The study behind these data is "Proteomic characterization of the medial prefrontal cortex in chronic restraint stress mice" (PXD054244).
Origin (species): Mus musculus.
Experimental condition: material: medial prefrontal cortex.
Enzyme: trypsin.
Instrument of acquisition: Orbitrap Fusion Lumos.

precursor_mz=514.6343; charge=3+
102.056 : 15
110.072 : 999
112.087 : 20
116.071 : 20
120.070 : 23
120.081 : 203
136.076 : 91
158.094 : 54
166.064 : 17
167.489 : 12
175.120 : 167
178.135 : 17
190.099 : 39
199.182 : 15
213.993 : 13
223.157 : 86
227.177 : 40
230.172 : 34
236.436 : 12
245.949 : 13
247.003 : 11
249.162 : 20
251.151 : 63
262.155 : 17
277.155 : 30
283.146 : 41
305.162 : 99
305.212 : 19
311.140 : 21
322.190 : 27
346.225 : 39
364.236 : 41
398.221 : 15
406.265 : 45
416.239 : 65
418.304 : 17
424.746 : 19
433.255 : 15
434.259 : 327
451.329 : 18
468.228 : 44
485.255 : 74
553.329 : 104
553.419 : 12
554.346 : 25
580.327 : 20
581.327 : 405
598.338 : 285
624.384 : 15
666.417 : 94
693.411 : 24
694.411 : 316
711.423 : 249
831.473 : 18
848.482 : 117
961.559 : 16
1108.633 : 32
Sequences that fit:
* [TMTpro]-EFIHILYFR (confident)
Mods: a TMTpro tag on the N-terminus; Chemical formula: C70[13C]7H113N15[15N]2O16; Backbone bonds with an ion: 8 of 8; Protein match: Actin-related protein 10 (Actr10, Q9QZB7); Stretches of unproven order: none
Annotated peaks:
175.120 → y1
322.190 → y2
485.255 → y3
598.338 → y4
711.423 → y5
848.482 → y6
424.746 → y6(2+)
961.559 → y7
1108.633 → y8
434.259 → b1
581.327 → b2
694.411 → b3
831.473 → b4
416.239 → b4(2+)
158.094 → y1-17
305.162 → y2-17
468.228 → y3-17
580.327 → y4-18
406.265 → a1
553.329 → a2
666.417 → a3
199.182 → internal IL-28
223.157 → internal IH-28
227.177 → internal IL
249.162 → internal LY-28
251.151 → internal IH
277.155 → internal LY
283.146 → internal YF-28
311.140 → internal YF
364.236 → internal IHI
398.221 → internal FIH
102.056 → E immonium
110.072 → H immonium
112.087 → R-17 immonium
120.081 → F immonium
136.076 → Y immonium